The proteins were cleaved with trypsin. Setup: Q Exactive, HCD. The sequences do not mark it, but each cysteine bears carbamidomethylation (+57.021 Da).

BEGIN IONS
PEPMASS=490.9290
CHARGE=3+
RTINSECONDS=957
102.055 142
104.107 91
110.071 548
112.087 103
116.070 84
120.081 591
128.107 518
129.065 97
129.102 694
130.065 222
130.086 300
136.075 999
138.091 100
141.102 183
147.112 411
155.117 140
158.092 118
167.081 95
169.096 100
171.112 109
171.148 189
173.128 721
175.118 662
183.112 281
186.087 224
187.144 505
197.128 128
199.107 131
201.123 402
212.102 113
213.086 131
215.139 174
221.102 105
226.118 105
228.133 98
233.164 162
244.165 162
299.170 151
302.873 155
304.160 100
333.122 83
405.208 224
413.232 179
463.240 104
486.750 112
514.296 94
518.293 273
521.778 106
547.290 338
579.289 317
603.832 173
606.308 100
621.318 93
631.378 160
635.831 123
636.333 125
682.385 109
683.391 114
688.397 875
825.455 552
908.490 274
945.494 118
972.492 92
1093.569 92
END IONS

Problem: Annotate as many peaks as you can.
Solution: E immonium (102.055); H immonium (110.071); R-NH3 immonium (112.087); y1-NH3 (158.092); a2 (173.128); y1 (175.118); b2-H2O (183.112); b2 (201.123); internal LGQ (299.170); y2 (304.160); internal GQM[Oxidation] (333.122); y3 (405.208); y7^2+ (413.232); y8^2+ (486.750); y4 (518.293); y10-CH4SO^2+ (547.290); y10^2+ (579.289); y11-CH4SO^2+ (603.832); y5 (631.378); y11^2+ (635.831); y11^2+ isotope (636.333); y6 (688.397); y7 (825.455); y8-CH4SO (908.490); y8 (972.492); y10-CH4SO (1093.569)

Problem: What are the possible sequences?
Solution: VTLGQM[Oxidation]HGLLTER - 99%

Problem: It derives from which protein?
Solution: [Pyruvate dehydrogenase [acetyl-transferring]]-phosphatase 1, mitochondrial (Pdp1, Q3UV70), residues 453 to 465.

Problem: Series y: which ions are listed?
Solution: y1, y2, y3, y4, y5, y6, y7, y8, y10 and y11.

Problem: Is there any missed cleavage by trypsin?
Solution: Missed cleavages: none.